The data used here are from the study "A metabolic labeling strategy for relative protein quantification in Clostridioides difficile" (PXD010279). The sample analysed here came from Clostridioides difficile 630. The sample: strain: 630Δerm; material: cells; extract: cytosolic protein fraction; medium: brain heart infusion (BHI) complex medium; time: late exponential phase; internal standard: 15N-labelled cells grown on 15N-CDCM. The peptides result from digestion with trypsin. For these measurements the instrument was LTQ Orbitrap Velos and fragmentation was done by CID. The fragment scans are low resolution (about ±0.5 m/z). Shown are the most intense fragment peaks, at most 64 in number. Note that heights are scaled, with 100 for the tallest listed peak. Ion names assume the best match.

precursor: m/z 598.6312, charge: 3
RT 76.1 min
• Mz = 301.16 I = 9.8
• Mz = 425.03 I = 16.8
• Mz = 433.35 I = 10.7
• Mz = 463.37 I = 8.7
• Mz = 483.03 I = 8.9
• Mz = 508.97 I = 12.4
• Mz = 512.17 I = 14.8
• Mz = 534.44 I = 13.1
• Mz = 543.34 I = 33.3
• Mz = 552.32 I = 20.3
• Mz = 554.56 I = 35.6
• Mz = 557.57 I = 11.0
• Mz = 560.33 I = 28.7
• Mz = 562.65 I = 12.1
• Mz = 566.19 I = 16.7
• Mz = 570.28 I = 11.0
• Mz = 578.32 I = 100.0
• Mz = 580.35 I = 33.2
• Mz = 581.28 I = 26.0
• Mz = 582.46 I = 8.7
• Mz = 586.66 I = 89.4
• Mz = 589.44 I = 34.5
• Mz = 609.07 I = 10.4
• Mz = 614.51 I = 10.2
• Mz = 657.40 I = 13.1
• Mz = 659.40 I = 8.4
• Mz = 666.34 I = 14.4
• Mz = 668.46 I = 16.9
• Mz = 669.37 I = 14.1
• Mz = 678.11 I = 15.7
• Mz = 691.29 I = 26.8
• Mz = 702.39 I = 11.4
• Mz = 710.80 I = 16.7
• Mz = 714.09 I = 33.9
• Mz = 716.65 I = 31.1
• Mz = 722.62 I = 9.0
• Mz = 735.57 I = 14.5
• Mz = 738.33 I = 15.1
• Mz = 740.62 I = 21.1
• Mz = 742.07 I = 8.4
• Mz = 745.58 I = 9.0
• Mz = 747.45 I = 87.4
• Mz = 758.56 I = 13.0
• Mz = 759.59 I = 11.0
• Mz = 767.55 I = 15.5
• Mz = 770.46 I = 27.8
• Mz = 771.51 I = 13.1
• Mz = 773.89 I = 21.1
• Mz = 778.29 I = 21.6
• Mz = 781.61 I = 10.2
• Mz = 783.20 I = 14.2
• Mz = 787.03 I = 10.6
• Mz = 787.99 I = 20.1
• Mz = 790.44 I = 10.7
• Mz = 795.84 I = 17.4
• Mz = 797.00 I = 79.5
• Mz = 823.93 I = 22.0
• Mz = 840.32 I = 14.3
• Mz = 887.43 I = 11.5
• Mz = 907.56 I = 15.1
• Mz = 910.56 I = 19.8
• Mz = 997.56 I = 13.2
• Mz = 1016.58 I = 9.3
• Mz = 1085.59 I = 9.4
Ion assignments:
y5 463.37
y6 +D 578.32
y7 +I 691.29
y8 +S 778.29
y9 +E 907.56
y14²⁺ 747.45
y15²⁺ +V 797.00
y16²⁺ +S 840.32
b3 +NSV 301.16
b8 887.43
b9 +E 1016.58
b9²⁺ 508.97
b10²⁺ +S 552.32
b11²⁺ +I 609.07
b12²⁺ +D 666.34
b14²⁺ +SA 745.58
b15²⁺ +T 795.84
b10-H2O²⁺ 543.34
Interpretation: NSVSKEIEESIDSATGK - 0.99
Modifications: none
Elemental formula: C73H124N20O32
Theoretical neutral mass: 1792.8691 Da
Precursor mass error: +1.5 ppm
Bond coverage: 10 of 16
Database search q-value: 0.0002
Protein match: Precursor of the S-layer proteins (slpA, Q183M8)
Location: 590-606
Organism: Clostridioides difficile
Precursor neutral mass: 1792.872 Da